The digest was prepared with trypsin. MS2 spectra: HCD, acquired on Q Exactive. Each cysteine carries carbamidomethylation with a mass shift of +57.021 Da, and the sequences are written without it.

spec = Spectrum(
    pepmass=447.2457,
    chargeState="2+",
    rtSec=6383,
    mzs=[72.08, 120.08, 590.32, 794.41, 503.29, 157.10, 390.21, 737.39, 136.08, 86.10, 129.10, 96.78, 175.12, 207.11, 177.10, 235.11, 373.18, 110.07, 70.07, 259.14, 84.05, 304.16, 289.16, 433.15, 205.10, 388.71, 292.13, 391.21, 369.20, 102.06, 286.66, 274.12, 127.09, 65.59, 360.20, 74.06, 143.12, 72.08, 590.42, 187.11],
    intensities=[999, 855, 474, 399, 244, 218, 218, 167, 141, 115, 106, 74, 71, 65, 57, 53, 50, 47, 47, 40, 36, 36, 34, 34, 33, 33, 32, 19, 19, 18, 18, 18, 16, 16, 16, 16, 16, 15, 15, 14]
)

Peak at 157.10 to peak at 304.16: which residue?
Gap: 147.06 | Match: phenylalanine (F) | Residue mass: 147.07

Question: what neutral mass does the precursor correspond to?
Applying (m/z − 1.00728) × 2 yields 892.477 Da.

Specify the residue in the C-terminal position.
That is arginine (R).

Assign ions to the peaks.
ion	m/z
y1 +R	175.12
y2 +N	289.16
y3 +T	390.21
y4 +I	503.29
y5 +S	590.32
y6 +F	737.39
y6^2	369.20
y7 +G	794.41
b2 +VG	157.10
b3 +F	304.16
y5-18^2	286.66
y6-18^2	360.20
y7-18^2	388.71
b4-18	373.18
a2	129.10
GF-28 internal	177.10
GF internal	205.10
FS-28 internal	207.11
FS internal	235.11
GFS-18 internal	274.12
GFS internal	292.13
immonium V	72.08
immonium T	74.06
immonium L/I	86.10
immonium F	120.08

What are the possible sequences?
VGFSITNR
Posterior probability: 99%
Lower-ranked matches: none

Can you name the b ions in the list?
b2 and b3.

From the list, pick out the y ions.
y1, y2, y3, y4, y5, y6 and y7.

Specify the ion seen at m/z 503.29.
m/z 503.29 is y4: the last 4 residues (ITNR), charge 1+.